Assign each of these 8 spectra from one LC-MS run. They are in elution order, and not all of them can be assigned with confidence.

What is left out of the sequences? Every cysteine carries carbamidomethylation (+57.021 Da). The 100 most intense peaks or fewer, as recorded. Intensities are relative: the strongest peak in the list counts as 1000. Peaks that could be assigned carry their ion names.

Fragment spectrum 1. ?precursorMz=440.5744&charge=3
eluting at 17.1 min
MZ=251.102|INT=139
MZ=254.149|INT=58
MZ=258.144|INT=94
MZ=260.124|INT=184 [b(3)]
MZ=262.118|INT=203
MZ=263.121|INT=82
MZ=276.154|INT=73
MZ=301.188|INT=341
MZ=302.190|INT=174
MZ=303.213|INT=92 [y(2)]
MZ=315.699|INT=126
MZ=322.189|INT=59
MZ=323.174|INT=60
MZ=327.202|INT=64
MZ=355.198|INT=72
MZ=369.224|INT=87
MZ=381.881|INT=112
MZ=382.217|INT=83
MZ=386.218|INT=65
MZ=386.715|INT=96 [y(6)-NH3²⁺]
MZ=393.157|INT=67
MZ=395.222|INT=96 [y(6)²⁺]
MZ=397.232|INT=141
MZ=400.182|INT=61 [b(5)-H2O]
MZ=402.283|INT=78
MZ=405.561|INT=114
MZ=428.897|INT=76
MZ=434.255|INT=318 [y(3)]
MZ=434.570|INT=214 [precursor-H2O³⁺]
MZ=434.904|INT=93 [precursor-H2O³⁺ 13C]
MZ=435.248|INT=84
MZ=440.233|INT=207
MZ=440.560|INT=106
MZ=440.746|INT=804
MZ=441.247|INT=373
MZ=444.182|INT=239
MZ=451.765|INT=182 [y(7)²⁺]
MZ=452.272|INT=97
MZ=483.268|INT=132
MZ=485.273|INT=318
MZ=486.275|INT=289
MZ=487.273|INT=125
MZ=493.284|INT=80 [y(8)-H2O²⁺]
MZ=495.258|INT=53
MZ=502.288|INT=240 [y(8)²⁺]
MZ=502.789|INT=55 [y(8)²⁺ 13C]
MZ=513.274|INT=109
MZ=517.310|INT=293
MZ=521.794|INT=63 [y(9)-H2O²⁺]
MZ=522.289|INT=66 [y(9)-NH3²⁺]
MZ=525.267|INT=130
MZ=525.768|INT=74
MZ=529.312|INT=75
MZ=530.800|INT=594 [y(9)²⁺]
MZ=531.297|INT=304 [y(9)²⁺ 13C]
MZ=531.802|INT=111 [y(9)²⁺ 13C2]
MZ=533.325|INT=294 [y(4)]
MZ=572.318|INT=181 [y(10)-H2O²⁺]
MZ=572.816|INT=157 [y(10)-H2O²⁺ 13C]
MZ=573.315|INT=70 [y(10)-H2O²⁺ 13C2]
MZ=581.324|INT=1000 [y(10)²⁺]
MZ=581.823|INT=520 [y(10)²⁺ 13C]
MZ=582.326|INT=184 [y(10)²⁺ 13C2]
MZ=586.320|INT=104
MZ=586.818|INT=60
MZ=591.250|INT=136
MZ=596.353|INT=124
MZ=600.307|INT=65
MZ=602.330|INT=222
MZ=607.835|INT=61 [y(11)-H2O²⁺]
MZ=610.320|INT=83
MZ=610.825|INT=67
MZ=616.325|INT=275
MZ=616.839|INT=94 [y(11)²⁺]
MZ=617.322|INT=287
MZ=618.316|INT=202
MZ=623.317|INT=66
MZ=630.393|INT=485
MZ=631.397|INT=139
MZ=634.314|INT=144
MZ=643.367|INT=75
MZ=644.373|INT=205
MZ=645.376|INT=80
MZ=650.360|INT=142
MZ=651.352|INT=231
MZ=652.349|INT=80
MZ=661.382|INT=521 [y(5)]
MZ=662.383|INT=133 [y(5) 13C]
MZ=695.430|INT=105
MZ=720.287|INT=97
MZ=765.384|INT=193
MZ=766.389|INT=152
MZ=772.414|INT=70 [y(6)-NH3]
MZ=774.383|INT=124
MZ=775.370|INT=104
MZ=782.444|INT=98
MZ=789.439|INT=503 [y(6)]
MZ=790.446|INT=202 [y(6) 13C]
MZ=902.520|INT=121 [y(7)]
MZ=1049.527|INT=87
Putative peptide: SATGTLQQVMRK, 0.99
Calculated monoisotopic mass: 1318.7027 Da
Precursor mass error: -1.0 ppm
From protein: Uncharacterized protein (MXAN_2454, Q1D9J9)
Protein positions: 39-50
Taxon: Myxococcus xanthus

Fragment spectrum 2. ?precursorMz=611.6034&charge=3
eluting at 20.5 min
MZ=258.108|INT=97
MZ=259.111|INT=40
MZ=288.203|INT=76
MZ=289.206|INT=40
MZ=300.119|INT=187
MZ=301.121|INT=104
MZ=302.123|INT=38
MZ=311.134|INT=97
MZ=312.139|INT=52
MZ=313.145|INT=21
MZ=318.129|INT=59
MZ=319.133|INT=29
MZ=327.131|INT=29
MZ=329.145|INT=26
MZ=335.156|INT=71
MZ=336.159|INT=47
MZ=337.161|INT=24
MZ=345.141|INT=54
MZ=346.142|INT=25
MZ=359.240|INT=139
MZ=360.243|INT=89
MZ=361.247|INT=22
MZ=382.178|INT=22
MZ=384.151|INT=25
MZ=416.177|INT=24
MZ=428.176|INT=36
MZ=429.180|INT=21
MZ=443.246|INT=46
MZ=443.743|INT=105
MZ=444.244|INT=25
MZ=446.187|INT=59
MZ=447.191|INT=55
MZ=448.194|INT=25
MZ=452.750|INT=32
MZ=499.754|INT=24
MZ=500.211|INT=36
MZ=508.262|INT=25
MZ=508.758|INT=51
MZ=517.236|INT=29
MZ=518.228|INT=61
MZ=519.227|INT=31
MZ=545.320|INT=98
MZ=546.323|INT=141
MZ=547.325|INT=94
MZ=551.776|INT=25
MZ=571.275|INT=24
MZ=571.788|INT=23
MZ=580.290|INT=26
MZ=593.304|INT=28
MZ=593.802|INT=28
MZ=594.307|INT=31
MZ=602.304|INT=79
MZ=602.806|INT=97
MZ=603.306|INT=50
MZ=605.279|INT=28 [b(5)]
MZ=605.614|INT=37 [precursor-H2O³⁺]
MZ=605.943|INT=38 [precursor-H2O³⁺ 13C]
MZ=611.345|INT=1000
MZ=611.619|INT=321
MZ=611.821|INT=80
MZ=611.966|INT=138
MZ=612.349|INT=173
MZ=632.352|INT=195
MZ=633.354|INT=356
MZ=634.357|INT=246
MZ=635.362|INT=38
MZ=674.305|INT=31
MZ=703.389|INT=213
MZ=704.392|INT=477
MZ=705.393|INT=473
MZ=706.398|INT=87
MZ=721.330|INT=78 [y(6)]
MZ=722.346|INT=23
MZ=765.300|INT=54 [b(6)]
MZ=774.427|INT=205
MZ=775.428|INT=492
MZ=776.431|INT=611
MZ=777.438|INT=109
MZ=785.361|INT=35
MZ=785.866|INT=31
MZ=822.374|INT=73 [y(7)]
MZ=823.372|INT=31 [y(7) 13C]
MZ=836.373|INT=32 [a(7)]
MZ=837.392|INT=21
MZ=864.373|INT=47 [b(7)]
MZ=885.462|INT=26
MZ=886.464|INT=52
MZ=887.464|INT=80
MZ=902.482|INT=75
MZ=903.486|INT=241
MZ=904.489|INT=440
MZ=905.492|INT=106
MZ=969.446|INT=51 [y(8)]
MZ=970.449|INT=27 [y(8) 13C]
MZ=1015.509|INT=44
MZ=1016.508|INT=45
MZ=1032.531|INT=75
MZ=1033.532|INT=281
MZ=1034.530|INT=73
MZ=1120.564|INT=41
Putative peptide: TRMESCVFTGCDLTR, 0.90
Calculated monoisotopic mass: 1831.8015 Da
Precursor mass error: -7.2 ppm
From protein: Pentapeptide repeat domain protein (MXAN_3687, Q1D649)
Protein positions: 50-64
Taxon: Myxococcus xanthus
Apparently also in the isolation window: TSEQAASWALR/2 at m/z 610.31, with 288.203 (y(2)) | 318.129 (b(3)) | 359.240 (y(3)) | 446.187 (b(4)) | 545.320 (y(4)) | 632.352 (y(5)) | 703.389 (y(6)) | 774.427 (y(7)) | 902.482 (y(8))

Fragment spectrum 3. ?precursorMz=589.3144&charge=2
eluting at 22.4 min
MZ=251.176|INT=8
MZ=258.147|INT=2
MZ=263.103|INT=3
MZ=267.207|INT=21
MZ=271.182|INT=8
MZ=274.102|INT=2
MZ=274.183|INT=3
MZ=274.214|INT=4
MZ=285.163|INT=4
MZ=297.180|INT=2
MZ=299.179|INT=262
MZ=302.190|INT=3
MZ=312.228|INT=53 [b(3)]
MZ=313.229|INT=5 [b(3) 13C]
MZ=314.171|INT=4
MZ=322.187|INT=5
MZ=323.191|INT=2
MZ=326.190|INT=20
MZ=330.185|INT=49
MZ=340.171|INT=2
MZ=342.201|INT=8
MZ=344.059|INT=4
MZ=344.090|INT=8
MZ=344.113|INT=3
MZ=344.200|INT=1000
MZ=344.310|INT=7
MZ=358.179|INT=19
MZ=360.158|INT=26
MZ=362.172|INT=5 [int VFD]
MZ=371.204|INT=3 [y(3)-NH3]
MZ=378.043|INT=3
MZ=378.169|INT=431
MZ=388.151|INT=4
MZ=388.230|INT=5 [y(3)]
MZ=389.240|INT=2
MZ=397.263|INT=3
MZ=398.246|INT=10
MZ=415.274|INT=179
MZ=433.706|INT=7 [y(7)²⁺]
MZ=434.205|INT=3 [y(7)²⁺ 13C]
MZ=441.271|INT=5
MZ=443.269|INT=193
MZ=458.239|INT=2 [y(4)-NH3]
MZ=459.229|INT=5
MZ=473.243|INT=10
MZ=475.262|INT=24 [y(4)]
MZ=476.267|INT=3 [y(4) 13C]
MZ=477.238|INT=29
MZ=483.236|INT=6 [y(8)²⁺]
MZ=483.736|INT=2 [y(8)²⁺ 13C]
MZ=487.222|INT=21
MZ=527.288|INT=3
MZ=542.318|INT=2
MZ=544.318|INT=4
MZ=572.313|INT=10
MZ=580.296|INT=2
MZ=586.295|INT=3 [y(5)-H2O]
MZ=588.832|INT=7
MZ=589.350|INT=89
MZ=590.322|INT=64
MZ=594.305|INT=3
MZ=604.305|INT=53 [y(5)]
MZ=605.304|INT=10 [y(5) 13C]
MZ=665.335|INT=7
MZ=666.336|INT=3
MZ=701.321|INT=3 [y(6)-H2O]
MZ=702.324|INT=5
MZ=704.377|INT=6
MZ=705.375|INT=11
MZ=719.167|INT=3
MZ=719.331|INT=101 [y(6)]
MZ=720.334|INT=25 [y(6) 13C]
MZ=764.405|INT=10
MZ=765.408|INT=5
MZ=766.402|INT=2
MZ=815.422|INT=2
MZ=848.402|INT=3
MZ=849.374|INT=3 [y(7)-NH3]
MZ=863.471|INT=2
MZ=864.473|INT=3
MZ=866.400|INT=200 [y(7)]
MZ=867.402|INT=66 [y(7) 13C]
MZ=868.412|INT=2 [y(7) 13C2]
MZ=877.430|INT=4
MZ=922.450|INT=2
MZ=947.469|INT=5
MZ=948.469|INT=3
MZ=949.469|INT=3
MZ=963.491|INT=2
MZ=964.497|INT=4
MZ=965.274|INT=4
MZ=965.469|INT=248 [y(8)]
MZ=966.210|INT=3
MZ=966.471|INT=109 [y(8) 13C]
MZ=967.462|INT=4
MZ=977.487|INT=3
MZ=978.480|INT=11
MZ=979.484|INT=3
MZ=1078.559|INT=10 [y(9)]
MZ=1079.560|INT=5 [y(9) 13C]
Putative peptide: VIVFDESNVR, 0.99
Calculated monoisotopic mass: 1176.6139 Da
Precursor mass error: +0.3 ppm
From protein: D-beta-D-heptose 1-phosphate adenosyltransferase (MXAN_4709, Q1D3A2)
Protein positions: 94-103
Taxon: Myxococcus xanthus

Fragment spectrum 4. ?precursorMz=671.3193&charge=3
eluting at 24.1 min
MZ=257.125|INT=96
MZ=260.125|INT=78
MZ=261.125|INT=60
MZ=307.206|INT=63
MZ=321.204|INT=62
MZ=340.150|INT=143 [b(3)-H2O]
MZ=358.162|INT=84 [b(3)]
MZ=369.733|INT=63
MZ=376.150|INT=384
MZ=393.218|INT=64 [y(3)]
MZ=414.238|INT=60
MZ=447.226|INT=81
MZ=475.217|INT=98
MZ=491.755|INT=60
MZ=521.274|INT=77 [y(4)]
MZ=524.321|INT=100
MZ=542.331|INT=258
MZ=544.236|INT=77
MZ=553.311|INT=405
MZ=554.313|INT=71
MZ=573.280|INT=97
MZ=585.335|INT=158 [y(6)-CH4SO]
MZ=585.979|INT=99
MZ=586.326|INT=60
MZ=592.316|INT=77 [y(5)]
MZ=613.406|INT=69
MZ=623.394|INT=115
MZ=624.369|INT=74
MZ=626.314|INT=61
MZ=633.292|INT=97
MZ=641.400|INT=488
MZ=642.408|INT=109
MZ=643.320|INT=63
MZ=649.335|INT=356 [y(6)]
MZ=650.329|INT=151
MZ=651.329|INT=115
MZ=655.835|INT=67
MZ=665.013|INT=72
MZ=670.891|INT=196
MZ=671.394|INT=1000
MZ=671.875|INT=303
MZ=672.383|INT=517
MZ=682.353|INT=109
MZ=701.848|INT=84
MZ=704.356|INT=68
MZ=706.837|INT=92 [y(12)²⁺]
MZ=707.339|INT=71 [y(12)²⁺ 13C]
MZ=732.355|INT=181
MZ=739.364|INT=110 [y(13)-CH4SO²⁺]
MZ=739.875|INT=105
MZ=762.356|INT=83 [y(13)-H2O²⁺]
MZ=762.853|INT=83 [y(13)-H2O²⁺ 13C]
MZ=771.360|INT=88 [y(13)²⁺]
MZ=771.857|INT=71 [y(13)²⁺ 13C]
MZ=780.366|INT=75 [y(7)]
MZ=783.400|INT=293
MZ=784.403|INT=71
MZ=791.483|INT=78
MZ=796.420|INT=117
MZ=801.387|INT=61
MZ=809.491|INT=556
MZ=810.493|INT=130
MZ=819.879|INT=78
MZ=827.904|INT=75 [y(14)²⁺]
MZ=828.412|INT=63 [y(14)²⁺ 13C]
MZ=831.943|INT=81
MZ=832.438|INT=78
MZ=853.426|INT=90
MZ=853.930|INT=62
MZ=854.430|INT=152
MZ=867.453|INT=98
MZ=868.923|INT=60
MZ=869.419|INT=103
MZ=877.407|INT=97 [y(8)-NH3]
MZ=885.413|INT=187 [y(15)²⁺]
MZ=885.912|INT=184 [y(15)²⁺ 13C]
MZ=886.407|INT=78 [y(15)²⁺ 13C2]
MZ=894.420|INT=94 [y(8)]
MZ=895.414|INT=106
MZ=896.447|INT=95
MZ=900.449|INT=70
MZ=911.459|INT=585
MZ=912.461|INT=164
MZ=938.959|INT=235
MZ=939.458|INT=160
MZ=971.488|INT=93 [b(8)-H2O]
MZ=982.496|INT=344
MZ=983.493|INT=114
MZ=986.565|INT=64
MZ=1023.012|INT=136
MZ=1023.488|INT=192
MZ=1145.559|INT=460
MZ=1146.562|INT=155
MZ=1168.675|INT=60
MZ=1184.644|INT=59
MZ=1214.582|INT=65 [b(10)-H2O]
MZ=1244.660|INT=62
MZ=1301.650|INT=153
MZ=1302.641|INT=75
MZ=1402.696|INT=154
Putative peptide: EIDLENKFENMGAQM(+15.99)VK, 0.99
Calculated monoisotopic mass: 2010.9391 Da
Precursor mass error: -1.5 ppm
From protein: Chaperonin GroEL 1 (groEL1, Q1D3Y5)
Protein positions: 59-75
Taxon: Myxococcus xanthus
Apparently also in the isolation window: KVLNSVPAPYDVTGVYAGATEPTHAK/4 at m/z 672.10, with 542.331 (b(5)) | 553.311 (y(5)) | 641.400 (b(6)) | 682.353 (y(6)) | 783.400 (y(7)) | 809.491 (b(8)) | 911.459 (y(9)) | 982.496 (y(10)) | 1145.559 (y(11)) | 1301.650 (y(13)) | 1402.696 (y(14))

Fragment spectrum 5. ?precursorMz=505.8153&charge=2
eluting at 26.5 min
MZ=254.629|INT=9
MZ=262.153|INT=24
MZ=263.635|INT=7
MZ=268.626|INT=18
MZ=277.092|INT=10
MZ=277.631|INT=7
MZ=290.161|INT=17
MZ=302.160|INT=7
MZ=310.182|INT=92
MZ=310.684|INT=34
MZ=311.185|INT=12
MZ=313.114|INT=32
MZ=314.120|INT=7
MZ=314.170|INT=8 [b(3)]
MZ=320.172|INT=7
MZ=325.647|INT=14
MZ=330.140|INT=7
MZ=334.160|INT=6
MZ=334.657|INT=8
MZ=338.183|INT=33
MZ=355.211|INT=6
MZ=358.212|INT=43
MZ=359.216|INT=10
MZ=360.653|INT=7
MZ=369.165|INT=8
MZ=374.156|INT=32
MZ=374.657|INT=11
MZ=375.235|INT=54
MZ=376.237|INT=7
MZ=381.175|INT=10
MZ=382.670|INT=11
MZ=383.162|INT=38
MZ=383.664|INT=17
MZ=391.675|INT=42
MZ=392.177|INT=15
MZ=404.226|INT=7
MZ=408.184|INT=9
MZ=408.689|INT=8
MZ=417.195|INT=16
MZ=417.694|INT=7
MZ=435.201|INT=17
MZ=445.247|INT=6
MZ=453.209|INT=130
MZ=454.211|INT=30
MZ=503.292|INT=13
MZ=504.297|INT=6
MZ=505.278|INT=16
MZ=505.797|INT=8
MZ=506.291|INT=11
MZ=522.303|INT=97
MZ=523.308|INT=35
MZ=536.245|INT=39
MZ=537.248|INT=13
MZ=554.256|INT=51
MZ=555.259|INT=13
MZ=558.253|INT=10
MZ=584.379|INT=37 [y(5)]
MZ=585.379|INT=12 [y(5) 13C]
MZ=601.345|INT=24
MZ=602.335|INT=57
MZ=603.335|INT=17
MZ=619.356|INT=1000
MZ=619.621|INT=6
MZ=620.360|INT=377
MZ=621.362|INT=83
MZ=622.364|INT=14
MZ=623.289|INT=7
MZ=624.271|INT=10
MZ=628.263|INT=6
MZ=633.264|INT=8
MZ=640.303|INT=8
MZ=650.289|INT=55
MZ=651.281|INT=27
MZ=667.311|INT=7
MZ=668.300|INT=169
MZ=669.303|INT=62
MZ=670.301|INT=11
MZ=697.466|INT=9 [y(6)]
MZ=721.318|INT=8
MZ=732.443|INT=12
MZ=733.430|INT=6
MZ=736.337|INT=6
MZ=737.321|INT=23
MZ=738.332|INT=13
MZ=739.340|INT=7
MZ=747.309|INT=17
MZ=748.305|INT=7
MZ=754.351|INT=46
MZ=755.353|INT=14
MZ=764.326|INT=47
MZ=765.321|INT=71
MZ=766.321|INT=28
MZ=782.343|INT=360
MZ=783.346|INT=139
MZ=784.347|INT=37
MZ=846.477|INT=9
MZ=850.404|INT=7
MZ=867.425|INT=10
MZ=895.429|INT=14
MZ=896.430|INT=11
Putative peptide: EALLPVIQK, 0.60; alternatively something else, 0.40
Apparently also in the isolation window: HSLDTNNIPFLSR/3 at m/z 505.26, with 262.153 (y(2)) | 338.183 (b(3)) | 375.235 (y(3)) | 453.209 (b(4)) | 522.303 (y(4)) | 554.256 (b(5)) | 619.356 (y(5)) | 668.300 (b(6)) | 732.443 (y(6)) | 782.343 (b(7)) | 895.429 (b(8))

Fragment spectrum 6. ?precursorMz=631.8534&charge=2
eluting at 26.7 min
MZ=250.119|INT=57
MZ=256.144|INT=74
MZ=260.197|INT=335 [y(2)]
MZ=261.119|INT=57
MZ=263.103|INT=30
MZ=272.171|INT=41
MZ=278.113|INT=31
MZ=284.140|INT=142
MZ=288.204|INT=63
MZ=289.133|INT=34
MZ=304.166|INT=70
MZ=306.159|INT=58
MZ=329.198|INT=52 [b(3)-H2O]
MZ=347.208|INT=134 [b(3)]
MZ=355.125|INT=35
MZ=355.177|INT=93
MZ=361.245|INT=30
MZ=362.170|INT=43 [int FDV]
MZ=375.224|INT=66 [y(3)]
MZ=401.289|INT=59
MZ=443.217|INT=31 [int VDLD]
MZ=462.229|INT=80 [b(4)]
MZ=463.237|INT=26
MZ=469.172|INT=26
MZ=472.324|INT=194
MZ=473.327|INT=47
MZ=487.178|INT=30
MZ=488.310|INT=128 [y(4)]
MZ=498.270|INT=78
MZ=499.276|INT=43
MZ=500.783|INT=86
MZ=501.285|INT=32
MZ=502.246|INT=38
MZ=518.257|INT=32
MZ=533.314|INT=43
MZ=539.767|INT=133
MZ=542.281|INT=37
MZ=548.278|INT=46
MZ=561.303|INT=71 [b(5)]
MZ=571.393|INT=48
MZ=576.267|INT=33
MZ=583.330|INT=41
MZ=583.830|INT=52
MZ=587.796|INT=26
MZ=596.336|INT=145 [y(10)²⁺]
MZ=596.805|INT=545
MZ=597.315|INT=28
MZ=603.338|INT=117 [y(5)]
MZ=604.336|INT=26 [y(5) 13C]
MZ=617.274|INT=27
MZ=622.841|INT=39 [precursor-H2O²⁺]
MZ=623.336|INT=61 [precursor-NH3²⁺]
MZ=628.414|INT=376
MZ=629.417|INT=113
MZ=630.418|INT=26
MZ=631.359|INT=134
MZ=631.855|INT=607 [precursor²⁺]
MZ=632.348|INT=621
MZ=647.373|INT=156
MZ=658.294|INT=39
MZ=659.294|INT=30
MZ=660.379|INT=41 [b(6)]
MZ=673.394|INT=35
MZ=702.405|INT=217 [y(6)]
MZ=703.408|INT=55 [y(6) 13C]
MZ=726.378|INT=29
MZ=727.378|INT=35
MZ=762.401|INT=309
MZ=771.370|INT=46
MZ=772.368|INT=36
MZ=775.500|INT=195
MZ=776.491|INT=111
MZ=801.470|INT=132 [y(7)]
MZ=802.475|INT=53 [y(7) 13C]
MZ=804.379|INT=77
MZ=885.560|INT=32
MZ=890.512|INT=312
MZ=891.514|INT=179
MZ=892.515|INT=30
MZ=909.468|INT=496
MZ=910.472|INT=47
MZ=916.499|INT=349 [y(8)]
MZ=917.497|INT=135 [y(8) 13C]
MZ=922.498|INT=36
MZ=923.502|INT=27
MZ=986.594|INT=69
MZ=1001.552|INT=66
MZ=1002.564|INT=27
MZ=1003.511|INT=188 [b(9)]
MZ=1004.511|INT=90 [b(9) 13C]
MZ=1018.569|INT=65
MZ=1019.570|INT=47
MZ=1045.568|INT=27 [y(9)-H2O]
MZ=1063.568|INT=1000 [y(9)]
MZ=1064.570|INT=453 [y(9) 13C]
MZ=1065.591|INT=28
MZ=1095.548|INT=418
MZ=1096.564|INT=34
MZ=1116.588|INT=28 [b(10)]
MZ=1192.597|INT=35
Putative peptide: AKFDVVDLDLK, 0.99
Calculated monoisotopic mass: 1261.6918 Da
Precursor mass error: +0.4 ppm
From protein: Large ribosomal subunit protein uL4 (rplD, Q1D774)
Protein positions: 2-12
Taxon: Myxococcus xanthus
Apparently also in the isolation window: APWFDGGATLTK/2 at m/z 632.32, with 355.177 (b(3)) | 361.245 (y(3)) | 502.246 (b(4)) | 617.274 (b(5)) | 647.373 (y(7)) | 762.401 (y(8)) | 909.468 (y(9)) | 1095.548 (y(10)) | 1192.597 (y(11))

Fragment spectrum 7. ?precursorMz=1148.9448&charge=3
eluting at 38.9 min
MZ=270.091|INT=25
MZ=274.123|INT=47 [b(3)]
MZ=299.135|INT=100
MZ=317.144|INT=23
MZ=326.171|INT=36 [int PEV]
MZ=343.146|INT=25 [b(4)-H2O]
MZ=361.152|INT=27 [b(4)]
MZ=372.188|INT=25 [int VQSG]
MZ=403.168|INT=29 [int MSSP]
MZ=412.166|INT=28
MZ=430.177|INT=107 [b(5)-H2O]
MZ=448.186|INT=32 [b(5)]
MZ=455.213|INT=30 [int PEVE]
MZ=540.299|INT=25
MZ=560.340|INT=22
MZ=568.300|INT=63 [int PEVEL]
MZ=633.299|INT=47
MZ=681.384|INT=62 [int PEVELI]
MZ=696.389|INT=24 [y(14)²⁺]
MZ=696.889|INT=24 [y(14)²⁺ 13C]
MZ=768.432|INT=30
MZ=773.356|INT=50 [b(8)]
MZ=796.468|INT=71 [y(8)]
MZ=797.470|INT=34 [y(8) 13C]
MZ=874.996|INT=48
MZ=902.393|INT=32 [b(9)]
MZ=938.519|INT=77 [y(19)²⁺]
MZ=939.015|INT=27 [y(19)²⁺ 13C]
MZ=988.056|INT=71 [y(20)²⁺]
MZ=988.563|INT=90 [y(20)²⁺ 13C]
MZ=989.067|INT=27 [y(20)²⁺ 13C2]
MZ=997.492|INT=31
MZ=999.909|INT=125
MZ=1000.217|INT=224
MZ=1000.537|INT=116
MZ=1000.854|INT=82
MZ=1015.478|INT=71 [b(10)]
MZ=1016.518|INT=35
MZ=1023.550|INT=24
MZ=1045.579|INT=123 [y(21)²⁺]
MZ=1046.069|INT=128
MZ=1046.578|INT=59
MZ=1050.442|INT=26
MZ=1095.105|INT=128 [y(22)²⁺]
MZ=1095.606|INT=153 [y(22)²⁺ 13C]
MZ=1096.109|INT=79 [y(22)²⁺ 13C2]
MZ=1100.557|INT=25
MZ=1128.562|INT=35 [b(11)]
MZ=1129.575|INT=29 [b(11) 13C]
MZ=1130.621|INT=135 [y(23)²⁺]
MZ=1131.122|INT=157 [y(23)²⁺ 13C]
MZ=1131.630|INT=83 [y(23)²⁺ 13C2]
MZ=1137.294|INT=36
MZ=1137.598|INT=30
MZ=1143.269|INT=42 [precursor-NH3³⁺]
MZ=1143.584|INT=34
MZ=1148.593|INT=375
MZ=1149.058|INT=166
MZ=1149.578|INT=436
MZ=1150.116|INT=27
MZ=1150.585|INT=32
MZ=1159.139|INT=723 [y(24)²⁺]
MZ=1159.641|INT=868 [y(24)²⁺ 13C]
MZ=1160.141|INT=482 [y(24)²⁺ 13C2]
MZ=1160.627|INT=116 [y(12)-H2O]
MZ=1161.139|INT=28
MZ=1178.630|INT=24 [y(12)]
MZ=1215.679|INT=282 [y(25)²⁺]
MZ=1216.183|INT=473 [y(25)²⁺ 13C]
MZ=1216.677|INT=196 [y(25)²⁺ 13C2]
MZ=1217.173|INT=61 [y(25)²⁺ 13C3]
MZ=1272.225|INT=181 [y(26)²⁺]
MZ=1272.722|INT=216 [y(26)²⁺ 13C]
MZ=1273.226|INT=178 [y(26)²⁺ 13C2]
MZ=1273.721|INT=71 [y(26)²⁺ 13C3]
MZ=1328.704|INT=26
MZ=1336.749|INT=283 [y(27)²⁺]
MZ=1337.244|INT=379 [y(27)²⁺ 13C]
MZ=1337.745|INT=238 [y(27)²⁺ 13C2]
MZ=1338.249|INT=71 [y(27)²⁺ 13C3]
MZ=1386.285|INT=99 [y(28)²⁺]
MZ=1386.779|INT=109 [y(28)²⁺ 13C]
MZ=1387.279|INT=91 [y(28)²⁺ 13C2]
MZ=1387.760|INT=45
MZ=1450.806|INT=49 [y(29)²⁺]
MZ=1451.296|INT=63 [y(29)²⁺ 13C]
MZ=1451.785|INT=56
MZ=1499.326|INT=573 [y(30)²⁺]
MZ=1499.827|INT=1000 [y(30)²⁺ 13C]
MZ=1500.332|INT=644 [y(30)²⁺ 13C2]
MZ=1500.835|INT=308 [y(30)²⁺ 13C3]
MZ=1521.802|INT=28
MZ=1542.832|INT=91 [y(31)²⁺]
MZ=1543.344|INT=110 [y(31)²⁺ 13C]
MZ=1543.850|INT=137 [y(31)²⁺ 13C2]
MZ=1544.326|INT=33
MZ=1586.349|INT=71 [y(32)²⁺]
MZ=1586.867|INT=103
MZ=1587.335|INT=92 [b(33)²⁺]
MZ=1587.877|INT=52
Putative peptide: AAMSSPEVELIGAVDVQSGLVGRPLGDVLGSPAPR, 0.99
Calculated monoisotopic mass: 3443.8083 Da
Precursor mass error: +1.3 ppm
From protein: Uncharacterized protein (MXAN_4674, Q1D3D3)
Protein positions: 18-52
Taxon: Myxococcus xanthus

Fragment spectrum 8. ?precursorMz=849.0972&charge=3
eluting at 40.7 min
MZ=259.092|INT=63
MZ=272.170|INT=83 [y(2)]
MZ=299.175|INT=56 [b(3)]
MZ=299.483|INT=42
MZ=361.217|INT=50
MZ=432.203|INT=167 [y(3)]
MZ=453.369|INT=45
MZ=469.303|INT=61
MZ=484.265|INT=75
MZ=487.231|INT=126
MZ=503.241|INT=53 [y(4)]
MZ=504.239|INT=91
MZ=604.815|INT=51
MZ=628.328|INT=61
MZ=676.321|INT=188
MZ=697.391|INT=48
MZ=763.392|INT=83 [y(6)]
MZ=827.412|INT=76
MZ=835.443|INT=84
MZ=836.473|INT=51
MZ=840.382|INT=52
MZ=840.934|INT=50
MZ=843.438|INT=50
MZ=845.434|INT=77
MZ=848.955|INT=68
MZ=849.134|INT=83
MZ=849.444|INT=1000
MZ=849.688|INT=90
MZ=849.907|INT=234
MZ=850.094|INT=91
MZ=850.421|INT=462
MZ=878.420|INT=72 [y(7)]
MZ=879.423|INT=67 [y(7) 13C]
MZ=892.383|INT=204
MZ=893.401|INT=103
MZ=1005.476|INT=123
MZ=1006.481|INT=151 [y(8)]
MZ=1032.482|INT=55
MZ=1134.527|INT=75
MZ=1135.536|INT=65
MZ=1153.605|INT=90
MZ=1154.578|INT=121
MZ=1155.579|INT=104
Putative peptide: VAQAESLGAAVASAEALQDFIACPR, 0.90
Calculated monoisotopic mass: 2544.2642 Da
Precursor mass error: +2.2 ppm
From protein: DNA 3'-5' helicase (MXAN_2617, Q1D937)
Protein positions: 943-967
Taxon: Myxococcus xanthus

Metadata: Sampled organism(s): Myxococcus xanthus DK 1622. Experimental condition: strain: DK1622 background; material: cells. The protein sample was treated with trypsin for digestion. Fragmentation: HCD; instrument: Orbitrap Exploris 480.